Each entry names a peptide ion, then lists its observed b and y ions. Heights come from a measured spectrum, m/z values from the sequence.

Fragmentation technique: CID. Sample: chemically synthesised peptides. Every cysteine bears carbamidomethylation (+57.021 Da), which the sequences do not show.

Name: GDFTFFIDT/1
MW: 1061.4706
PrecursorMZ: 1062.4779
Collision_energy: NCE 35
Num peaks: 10
320.124 10 b(3)
421.172 30 b(4)
495.245 80 y(4)
568.240 100 b(5)
642.313 30 y(5)
715.309 649 b(6)
743.361 50 y(6)
828.393 999 b(7)
943.420 759 b(8)
1005.456 130 y(8)

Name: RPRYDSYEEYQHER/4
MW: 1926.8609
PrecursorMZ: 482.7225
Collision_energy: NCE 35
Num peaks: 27
175.119 86 y(1)
221.114 69 y(3)^2
254.161 34 b(2)
304.162 138 y(2)
344.680 293 b(5)^2
366.675 155 y(5)^2
385.168 17 y(8)^3
388.196 34 b(6)^2
414.179 17 y(9)^3
431.196 52 y(6)^2
441.220 551 y(3)
452.521 17 y(10)^3
453.870 17 b(10)^3
469.728 172 b(7)^2
495.717 34 y(7)^2
534.249 379 b(8)^2
542.243 52 b(12)^3
569.279 207 y(4)
573.326 17 b(4)
577.249 121 y(8)^2
585.257 190 b(13)^3
591.261 103 y(13)^3
598.770 999 b(9)^2
620.765 190 y(9)^2
680.302 293 b(10)^2
732.342 69 y(5)
744.331 138 b(11)^2

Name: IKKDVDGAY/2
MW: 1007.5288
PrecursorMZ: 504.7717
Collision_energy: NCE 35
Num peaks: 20
182.081 549 y(1)
242.186 170 b(2)
243.158 20 b(4)^2
253.118 80 y(2)
310.140 120 y(3)
350.205 40 b(6)^2
370.281 60 b(3)
378.716 20 b(7)^2
414.235 859 b(8)^2
425.167 60 y(4)
448.230 400 y(8)^2
485.308 110 b(4)
524.235 40 y(5)
584.377 220 b(5)
639.262 30 y(6)
699.404 539 b(6)
756.425 100 b(7)
767.357 999 y(7)
827.462 719 b(8)
895.452 150 y(8)

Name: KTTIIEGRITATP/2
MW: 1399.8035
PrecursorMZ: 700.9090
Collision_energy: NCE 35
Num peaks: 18
444.282 20 b(4)
557.366 80 b(5)
586.338 30 y(11)^2
592.854 140 b(11)^2
643.377 999 b(12)^2
658.388 10 y(6)
686.408 30 b(6)
715.410 80 y(7)
844.452 100 y(8)
899.531 20 b(8)
957.536 120 y(9)
1012.615 30 b(9)
1070.620 30 y(10)
1113.663 30 b(10)
1171.668 60 y(11)
1184.700 50 b(11)
1272.716 60 y(12)
1285.747 30 b(12)

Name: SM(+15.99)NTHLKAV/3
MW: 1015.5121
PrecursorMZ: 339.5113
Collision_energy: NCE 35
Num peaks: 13
118.086 39 y(1)
189.123 39 y(2)
215.655 20 y(4)^2
235.075 98 b(2)
284.184 59 y(5)^2
294.116 118 b(5)^2
317.218 137 y(3)
334.708 78 y(6)^2
391.730 999 y(7)^2
414.705 78 b(7)^2
430.302 137 y(4)
450.165 235 b(4)
465.247 470 y(8)^2

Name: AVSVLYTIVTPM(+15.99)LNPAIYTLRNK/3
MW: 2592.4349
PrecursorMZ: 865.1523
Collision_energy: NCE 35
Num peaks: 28
357.213 11 b(4)
470.297 33 b(5)
538.317 22 y(9)^2
595.338 189 y(10)^2
631.389 11 y(5)
633.361 55 b(6)
725.398 33 y(12)^2
734.408 78 b(7)
773.924 999 y(13)^2
794.452 78 y(6)
824.448 633 y(14)^2
847.492 411 b(8)
873.982 144 y(15)^2
907.536 22 y(7)
930.524 311 y(16)^2
946.561 89 b(9)
978.573 22 y(8)
981.048 400 y(17)^2
1047.609 122 b(10)
1062.580 455 y(18)^2
1075.626 89 y(9)
1119.122 144 y(19)^2
1167.151 22 b(21)^2
1168.656 33 y(20)^2
1189.669 44 y(10)
1212.172 55 y(21)^2
1291.697 11 b(12)
1302.753 11 y(11)

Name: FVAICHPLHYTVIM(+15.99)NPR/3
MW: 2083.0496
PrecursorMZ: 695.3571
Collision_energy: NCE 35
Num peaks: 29
247.144 50 b(2)
318.181 50 b(3)
386.215 10 y(3)
431.265 10 b(4)
505.260 10 y(8)^2
533.250 30 y(4)
538.279 70 b(9)^2
573.790 30 y(9)^2
591.296 20 b(5)
619.811 70 b(10)^2
646.334 140 y(5)
670.334 80 b(11)^2
678.858 60 y(11)^2
719.869 40 b(12)^2
728.355 30 b(6)
745.403 60 y(6)
747.388 90 y(12)^2
776.411 30 b(13)^2
827.403 310 y(13)^2
846.450 100 y(7)
849.928 20 b(14)^2
883.945 220 y(14)^2
906.950 10 b(15)^2
919.464 999 y(15)^2
938.492 20 b(8)
968.998 20 y(16)^2
1009.514 40 y(8)
1075.551 20 b(9)
1356.709 10 y(11)

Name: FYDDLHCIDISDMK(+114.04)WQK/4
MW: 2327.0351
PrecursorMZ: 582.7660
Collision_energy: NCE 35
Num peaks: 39
275.171 20 y(2)
311.139 70 b(2)
352.198 20 y(4)^2
396.172 20 b(6)^2
417.718 100 y(5)^2
426.166 30 b(3)
461.251 110 y(3)
475.232 30 y(6)^2
476.187 20 b(7)^2
513.243 20 y(11)^3
518.748 60 y(7)^2
532.729 20 b(8)^2
541.193 80 b(4)
558.929 60 y(12)^3
575.290 40 y(8)^2
590.242 70 b(9)^2
596.624 230 y(13)^3
623.271 20 b(14)^3
632.803 40 y(9)^2
634.966 100 y(14)^3
646.784 60 b(10)^2
654.277 20 b(5)
673.308 999 y(15)^3
685.298 40 b(15)^3
689.345 30 y(10)^2
690.300 40 b(11)^2
703.389 80 y(4)
727.984 380 b(16)^3
747.814 120 b(12)^2
769.361 40 y(11)^2
791.336 20 b(6)
813.334 20 b(13)^2
834.429 30 y(5)
837.890 20 y(12)^2
934.403 30 b(14)^2
949.456 20 y(6)
1036.488 20 y(7)
1064.451 10 b(8)
1179.478 20 b(9)

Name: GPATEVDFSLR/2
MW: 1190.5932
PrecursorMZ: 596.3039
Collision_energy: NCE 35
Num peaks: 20
175.119 33 y(1)
226.119 131 b(3)
288.203 115 y(2)
327.166 164 b(4)
375.235 279 y(3)
456.209 197 b(5)
483.748 49 y(8)^2
519.267 131 y(9)^2
522.303 377 y(4)
555.277 229 b(6)
567.793 115 y(10)^2
637.330 835 y(5)
670.304 164 b(7)
736.399 999 y(6)
817.373 115 b(8)
865.441 622 y(7)
904.405 65 b(9)
966.489 524 y(8)
1017.489 49 b(10)
1037.526 180 y(9)

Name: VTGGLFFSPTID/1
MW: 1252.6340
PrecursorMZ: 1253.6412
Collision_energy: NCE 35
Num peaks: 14
445.229 90 y(4)
532.261 130 y(5)
575.319 30 b(6)
679.330 90 y(6)
722.387 140 b(7)
809.419 200 b(8)
826.398 120 y(7)
906.472 30 b(9)
939.482 30 y(8)
996.504 20 y(9)
1007.520 110 b(10)
1053.525 120 y(10)
1120.604 999 b(11)
1154.573 10 y(11)